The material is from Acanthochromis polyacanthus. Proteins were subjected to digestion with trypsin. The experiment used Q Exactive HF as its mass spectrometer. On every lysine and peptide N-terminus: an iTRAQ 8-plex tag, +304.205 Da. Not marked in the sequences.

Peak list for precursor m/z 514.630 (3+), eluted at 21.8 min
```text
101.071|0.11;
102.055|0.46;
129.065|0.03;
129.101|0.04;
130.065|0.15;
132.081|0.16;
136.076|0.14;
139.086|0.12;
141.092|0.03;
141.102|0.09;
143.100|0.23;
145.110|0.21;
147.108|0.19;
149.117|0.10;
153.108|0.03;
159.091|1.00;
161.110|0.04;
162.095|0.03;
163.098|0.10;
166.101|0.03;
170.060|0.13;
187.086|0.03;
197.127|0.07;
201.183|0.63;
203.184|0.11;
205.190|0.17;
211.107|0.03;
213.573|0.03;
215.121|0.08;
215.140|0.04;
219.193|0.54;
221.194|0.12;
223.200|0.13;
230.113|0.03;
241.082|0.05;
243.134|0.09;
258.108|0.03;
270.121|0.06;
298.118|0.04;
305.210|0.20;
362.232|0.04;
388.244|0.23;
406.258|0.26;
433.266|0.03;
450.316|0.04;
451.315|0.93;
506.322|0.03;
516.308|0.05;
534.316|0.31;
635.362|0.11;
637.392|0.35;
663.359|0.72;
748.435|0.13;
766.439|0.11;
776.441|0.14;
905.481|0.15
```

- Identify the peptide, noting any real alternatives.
  TQELEWK (near certain)

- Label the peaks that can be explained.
  101.071 imm(Q) | 102.055 imm(E) | 159.091 imm(W) | 230.113 internal-QE-CO | 243.134 internal-EL | 258.108 internal-QE | 305.210 tag ion | 406.258 b1 | 451.315 y1 | 506.322 a2 | 516.308 b2-H2O | 534.316 b2 | 635.362 a3 | 637.392 y2 | 663.359 b3 | 766.439 y3 | 776.441 b4 | 905.481 b5

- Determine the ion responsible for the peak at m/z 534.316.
  The signal at m/z 534.316 corresponds to b2, namely the first 2 residues (TQ), charge 1+.

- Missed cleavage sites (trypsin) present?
  Zero.

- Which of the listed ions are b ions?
  b1, b2, b3, b4 and b5.

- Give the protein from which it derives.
  Clathrin light chain (A0A3Q1GTJ2), residues 114 to 120; the same sequence is also encoded elsewhere (other genes: 2).